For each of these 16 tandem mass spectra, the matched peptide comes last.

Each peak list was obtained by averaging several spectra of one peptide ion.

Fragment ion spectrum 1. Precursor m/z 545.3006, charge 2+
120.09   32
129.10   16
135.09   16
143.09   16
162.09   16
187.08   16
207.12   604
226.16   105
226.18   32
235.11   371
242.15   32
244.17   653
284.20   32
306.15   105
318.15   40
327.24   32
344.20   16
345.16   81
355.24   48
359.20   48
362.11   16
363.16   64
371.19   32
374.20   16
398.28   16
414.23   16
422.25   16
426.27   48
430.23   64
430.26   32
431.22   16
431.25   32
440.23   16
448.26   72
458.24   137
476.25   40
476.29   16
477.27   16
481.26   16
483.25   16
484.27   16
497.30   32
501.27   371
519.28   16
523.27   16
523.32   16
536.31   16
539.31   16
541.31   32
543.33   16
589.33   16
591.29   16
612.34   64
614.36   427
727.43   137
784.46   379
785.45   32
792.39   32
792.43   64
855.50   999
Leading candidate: SFAGLLAADPK (99%)
Matched intensity: 85%
Fragment ions: 129.10 y1-H2O; 187.08 int AD; 207.12 a2; 226.16 y2-H2O; 235.11 b2; 242.15 int AGL; 244.17 y2; 284.20 int GLL; 306.15 b3; 345.16 b4-H2O; 355.24 int AGLL; 359.20 y3; 363.16 b4; 371.19 int LAAD; 430.23 y4; 448.26 a5; 458.24 b5-H2O; 476.25 b5; 483.25 y5-H2O; 501.27 y5; 536.31 prec-H2O 2+; 589.33 b6; 614.36 y6; 727.43 y7; 784.46 y8; 855.50 y9

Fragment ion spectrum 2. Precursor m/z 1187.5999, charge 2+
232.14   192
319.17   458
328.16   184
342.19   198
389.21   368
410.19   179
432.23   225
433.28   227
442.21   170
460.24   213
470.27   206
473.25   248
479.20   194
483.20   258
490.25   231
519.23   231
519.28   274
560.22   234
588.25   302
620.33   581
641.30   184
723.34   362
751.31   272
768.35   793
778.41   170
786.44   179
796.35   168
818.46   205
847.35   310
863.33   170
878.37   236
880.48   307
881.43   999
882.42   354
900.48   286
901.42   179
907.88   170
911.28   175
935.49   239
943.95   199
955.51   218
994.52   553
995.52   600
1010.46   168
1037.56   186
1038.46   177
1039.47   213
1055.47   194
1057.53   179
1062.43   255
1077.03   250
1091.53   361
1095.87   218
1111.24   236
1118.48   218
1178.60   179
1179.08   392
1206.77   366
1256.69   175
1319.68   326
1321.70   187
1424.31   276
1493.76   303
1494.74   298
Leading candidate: QFITDYISSPEVNFLTSISGR (99%)
Matched intensity: 47%
Fragment ions: 232.14 y2; 319.17 y3; 389.21 b3; 479.20 int DYIS; 490.25 b4; 519.28 y5; 588.25 b5-NH3; 620.33 y6; 751.31 b6-NH3; 768.35 b6; 880.48 y8; 881.43 b7; 882.42 b7 isotope; 994.52 y9; 995.52 y9 isotope; 1038.46 b9-NH3; 1039.47 b9-NH3 isotope; 1178.60 prec-H2O 2+; 1179.08 prec-NH3 2+; 1319.68 y12; 1493.76 y14; 1494.74 y14 isotope

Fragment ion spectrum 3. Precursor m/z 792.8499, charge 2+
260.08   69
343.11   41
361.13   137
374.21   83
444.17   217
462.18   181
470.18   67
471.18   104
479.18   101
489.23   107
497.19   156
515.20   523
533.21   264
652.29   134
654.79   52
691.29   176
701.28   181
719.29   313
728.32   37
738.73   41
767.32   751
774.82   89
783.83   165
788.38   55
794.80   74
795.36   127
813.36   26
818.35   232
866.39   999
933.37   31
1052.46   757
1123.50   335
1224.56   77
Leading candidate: SGDTTAWVDYDGAAR (99%)
Matched intensity: 86%
Fragment ions: 260.08 b3; 361.13 b4; 374.21 y4; 444.17 b5-H2O; 462.18 b5; 489.23 y5; 515.20 b6-H2O; 533.21 b6; 652.29 y6; 654.79 y12-NH3 2+; 691.29 a7; 701.28 b7-H2O; 719.29 b7; 767.32 y7; 783.83 prec-H2O 2+; 818.35 b8; 866.39 y8; 933.37 b9; 1052.46 y9; 1123.50 y10; 1224.56 y11

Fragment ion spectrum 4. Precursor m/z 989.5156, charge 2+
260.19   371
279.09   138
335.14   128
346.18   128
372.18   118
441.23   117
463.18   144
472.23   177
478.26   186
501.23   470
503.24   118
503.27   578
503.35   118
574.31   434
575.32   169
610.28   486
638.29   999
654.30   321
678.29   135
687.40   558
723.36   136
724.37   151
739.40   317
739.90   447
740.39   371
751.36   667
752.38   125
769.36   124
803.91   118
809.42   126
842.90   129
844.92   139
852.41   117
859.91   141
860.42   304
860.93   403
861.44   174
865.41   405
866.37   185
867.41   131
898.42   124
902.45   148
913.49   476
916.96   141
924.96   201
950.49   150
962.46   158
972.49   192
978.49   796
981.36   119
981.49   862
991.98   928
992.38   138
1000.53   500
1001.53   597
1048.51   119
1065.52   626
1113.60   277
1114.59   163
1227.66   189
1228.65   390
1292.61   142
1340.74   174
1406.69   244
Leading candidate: SGINEHLNLSPEIANEIK (99%)
Matched intensity: 64%
Fragment ions: 260.19 y2; 372.18 b4; 478.26 int HLNL; 501.23 b5; 503.27 y4; 574.31 y5; 575.32 y5 isotope; 610.28 a6; 638.29 b6; 654.30 int PEIANE; 687.40 y6; 723.36 a7; 739.40 y13 2+; 739.90 y13 2+ isotope; 751.36 b7; 752.38 b7 isotope; 803.91 y14 2+; 852.41 y15-NH3 2+; 859.91 b16 2+; 860.93 y15 2+; 861.44 y15 2+ isotope; 865.41 b8; 913.49 y8; 950.49 a9; 978.49 b9; 1000.53 y9; 1001.53 y9 isotope; 1048.51 b10-NH3; 1065.52 b10; 1113.60 y10; 1114.59 y10 isotope; 1227.66 y11; 1340.74 y12

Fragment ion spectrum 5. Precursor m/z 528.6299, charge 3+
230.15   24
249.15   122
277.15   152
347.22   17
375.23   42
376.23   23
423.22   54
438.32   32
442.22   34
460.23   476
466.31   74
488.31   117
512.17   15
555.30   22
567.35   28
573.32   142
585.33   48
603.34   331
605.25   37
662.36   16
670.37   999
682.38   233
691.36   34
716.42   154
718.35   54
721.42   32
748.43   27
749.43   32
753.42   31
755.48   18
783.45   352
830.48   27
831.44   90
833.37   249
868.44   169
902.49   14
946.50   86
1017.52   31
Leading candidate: RIPVTDADLDLLSR (99%)
Matched intensity: 32%
Fragment ions: 375.23 y3; 376.23 y3 isotope; 438.32 a4; 466.31 b4; 488.31 y4; 567.35 b5; 585.33 y5-H2O; 603.34 y5; 682.38 b6; 716.42 y6; 753.42 b7; 831.44 y7; 868.44 b8; 902.49 y8; 1017.52 y9

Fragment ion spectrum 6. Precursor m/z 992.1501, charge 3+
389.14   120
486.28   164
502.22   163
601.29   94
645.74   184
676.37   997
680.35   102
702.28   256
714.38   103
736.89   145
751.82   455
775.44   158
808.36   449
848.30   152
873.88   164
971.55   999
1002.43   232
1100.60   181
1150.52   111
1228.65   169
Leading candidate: TLC[Carbamidomethyl]EDNDPMDVLVLMQEPVVPGSFLR (90%)
Matched intensity: 62%
Fragment ions: 389.14 int MQE; 486.28 y9 2+; 502.22 int LMQE; 676.37 y6; 680.35 y12 2+; 736.89 y13 2+; 775.44 y7; 848.30 b7; 971.55 y9; 1100.60 y10; 1228.65 y11

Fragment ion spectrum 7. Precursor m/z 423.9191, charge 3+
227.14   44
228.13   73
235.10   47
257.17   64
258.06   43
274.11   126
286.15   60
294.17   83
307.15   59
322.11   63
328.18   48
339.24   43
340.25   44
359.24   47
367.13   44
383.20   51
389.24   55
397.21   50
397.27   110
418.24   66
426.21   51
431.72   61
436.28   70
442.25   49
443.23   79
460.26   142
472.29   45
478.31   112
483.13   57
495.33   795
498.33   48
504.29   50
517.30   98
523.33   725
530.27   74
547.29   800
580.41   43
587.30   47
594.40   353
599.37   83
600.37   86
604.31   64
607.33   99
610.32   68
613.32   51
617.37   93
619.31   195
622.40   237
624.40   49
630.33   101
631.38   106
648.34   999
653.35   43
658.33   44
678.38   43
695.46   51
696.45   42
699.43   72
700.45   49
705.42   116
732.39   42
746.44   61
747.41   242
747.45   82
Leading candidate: RPLGVVTSWVR (90%)
Matched intensity: 62%
Fragment ions: 274.11 int SW; 286.15 int WV; 418.24 prec-NH3 3+; 442.25 y3-H2O; 443.23 y3-NH3; 460.26 y3; 495.33 a5; 523.33 b5; 530.27 y4-NH3; 547.29 y4; 594.40 a6; 622.40 b6; 630.33 y5-H2O; 648.34 y5; 705.42 b7-H2O; 747.41 y6

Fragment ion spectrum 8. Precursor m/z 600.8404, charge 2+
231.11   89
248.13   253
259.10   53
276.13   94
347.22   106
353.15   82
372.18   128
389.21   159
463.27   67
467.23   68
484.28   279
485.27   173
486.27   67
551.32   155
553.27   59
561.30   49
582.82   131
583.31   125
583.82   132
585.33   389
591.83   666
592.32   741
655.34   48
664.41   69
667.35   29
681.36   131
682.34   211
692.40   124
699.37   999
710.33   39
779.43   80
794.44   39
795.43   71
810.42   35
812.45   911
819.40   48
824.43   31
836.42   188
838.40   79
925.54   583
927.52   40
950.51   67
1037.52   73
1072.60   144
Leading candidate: QFLLNTHISK (99%)
Matched intensity: 82%
Fragment ions: 248.13 a2; 259.10 b2-NH3; 276.13 b2; 347.22 y3; 353.15 int NTH; 372.18 b3-NH3; 389.21 b3; 463.27 y8 2+; 484.28 y4; 485.27 b4-NH3; 486.27 b4-NH3 isotope; 585.33 y5; 591.83 prec-H2O 2+; 592.32 prec-NH3 2+; 681.36 y6-H2O; 682.34 y6-NH3; 699.37 y6; 794.44 y7-H2O; 795.43 y7-NH3; 812.45 y7; 836.42 b7-H2O; 925.54 y8; 1037.52 b9-NH3; 1072.60 y9

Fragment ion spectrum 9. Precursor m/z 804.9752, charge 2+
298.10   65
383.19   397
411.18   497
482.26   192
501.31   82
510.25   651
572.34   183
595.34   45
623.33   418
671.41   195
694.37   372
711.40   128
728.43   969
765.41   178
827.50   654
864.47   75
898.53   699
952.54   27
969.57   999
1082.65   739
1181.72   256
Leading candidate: QADIVIAAVGVANLVR (99%)
Matched intensity: 92%
Fragment ions: 298.10 b3-NH3; 411.18 b4-NH3; 501.31 y4; 510.25 b5-NH3; 572.34 y5; 623.33 b6-NH3; 671.41 y6; 694.37 b7-NH3; 711.40 b7; 728.43 y7; 765.41 b8-NH3; 827.50 y8; 864.47 b9-NH3; 898.53 y9; 952.54 y10-NH3; 969.57 y10; 1082.65 y11; 1181.72 y12

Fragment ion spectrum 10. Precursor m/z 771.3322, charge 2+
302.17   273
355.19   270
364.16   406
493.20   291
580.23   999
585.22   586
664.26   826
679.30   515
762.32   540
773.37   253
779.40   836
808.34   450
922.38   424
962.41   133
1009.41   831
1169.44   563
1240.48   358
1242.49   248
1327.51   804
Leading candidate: TISAC[Carbamidomethyl]SNEVSEGC[Carbamidomethyl]K (99%)
Matched intensity: 86%
Fragment ions: 302.17 b3; 355.19 b4-H2O; 364.16 y3; 493.20 y4; 580.23 y5; 585.22 y10 2+; 664.26 y12 2+; 679.30 y6; 762.32 prec-H2O 2+; 808.34 y7; 922.38 y8; 962.41 b9; 1009.41 y9; 1169.44 y10; 1240.48 y11; 1327.51 y12

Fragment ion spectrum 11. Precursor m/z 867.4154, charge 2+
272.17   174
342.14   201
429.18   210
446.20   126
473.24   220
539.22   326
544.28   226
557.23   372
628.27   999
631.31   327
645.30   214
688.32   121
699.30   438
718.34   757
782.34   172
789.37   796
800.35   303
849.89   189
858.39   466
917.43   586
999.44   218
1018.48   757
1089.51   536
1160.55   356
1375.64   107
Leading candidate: QMVSQAATQASSASNPR (99%)
Matched intensity: 93%
Fragment ions: 272.17 y2; 342.14 b3-NH3; 429.18 b4-NH3; 446.20 b4; 473.24 y4; 544.28 y5; 557.23 b5-NH3; 628.27 b6-NH3; 631.31 y6; 645.30 b6; 688.32 y14 2+; 699.30 b7-NH3; 718.34 y7; 789.37 y8; 800.35 b8-NH3; 858.39 prec-H2O 2+; 917.43 y9; 999.44 b10-NH3; 1018.48 y10; 1089.51 y11; 1160.55 y12; 1375.64 y14

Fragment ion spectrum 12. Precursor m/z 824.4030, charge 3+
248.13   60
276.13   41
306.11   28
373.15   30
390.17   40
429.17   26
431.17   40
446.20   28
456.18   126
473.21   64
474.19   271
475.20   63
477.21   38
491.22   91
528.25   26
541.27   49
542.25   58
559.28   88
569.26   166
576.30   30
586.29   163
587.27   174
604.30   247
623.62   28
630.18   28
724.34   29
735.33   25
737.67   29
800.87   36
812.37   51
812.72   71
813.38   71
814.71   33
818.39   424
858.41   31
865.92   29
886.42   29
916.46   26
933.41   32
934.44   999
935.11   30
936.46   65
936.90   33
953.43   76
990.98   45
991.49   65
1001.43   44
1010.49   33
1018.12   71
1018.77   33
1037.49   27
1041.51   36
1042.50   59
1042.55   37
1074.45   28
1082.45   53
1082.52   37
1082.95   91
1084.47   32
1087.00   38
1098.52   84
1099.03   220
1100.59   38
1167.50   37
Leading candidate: QFNTIPGLMEGTTKPDYATC[Carbamidomethyl]VK (90%)
Matched intensity: 61%
Fragment ions: 248.13 a2; 276.13 b2; 373.15 b3-NH3; 390.17 b3; 473.21 b4-H2O; 474.19 b4-NH3; 475.20 b4-NH3 isotope; 477.21 y8 2+; 491.22 b4; 541.27 y9 2+; 576.30 a5; 586.29 b5-H2O; 587.27 b5-NH3; 604.30 b5; 724.34 y6-NH3; 735.33 y13 2+; 800.87 y14 2+; 818.39 prec-H2O 3+; 865.92 b16 2+; 934.44 y17 2+; 953.43 y8; 990.98 y18 2+; 991.49 y18 2+ isotope; 1041.51 y19 2+; 1098.52 y20 2+

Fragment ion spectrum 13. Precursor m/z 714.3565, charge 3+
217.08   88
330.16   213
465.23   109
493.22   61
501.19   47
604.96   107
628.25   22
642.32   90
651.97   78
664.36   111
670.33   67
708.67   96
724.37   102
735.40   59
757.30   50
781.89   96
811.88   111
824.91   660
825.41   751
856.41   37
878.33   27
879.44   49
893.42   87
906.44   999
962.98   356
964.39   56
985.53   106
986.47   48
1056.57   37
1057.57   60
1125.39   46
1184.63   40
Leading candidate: SEIYSDYVQAHLAPSGYLK (90%)
Matched intensity: 78%
Fragment ions: 217.08 b2; 330.16 b3; 465.23 a4; 493.22 b4; 642.32 y17 3+; 664.36 y6; 708.67 prec-NH3 3+; 735.40 y7; 824.91 y15 2+; 825.41 y15 2+ isotope; 906.44 y16 2+; 962.98 y17 2+; 985.53 y9; 1056.57 y10; 1184.63 y11

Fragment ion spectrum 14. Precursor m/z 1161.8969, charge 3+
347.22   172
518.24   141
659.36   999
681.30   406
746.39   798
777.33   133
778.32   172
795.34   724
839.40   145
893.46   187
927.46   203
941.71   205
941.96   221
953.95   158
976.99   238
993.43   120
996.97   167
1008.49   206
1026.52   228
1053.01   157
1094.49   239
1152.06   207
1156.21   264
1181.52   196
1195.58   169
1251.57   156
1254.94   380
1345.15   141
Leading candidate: TESSLYNPTTSPSLVASAQGLQNEDFSPSQLSK (90%)
Matched intensity: 76%
Fragment ions: 347.22 y3; 518.24 b5; 659.36 y6; 681.30 b6; 746.39 y7; 777.33 b7-H2O; 778.32 b7-NH3; 795.34 b7; 839.40 y15 2+; 893.46 y8; 953.95 y18 2+; 993.43 b9; 1008.49 y9; 1094.49 b10; 1152.06 y22 2+; 1156.21 prec-NH3 3+; 1181.52 b11; 1195.58 y23 2+; 1251.57 y11; 1345.15 y26 2+

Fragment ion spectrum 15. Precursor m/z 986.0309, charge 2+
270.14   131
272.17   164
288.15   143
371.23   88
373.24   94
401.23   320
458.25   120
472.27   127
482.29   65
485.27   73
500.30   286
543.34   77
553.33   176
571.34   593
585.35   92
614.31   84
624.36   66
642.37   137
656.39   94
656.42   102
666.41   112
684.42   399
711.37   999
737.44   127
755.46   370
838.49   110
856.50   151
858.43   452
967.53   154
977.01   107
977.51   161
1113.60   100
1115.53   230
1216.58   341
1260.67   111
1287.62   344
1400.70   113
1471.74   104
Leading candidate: SSLIVALATEQFPENVPR (99%)
Matched intensity: 92%
Fragment ions: 270.14 b3-H2O; 272.17 y2; 288.15 b3; 371.23 y3; 373.24 a4; 401.23 b4; 482.29 b5-H2O; 485.27 y4; 500.30 b5; 543.34 a6; 553.33 b6-H2O; 571.34 b6; 614.31 y5; 656.42 a7; 666.41 b7-H2O; 684.42 b7; 711.37 y6; 737.44 b8-H2O; 755.46 b8; 838.49 b9-H2O; 856.50 b9; 858.43 y7; 967.53 b10-H2O; 977.01 prec-H2O 2+; 977.51 prec-NH3 2+; 1113.60 b11; 1115.53 y9; 1216.58 y10; 1260.67 b12; 1287.62 y11; 1400.70 y12; 1471.74 y13

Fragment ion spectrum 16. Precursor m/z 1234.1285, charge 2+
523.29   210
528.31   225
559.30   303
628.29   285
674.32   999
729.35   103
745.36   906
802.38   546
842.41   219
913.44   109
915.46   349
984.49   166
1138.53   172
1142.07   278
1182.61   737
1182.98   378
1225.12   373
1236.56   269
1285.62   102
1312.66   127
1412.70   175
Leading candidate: SVSVSVDAPAAATEPAVLGAPSSMPR (90%)
Matched intensity: 73%
Fragment ions: 559.30 b6; 674.32 b7; 745.36 b8; 802.38 y8; 842.41 b9; 913.44 b10; 915.46 y9; 984.49 b11; 1138.53 b13-H2O; 1182.61 y12; 1225.12 prec-H2O 2+; 1285.62 b14; 1412.70 y14

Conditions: The biological source of the sample is Zea mays. Acquired with CID fragmentation.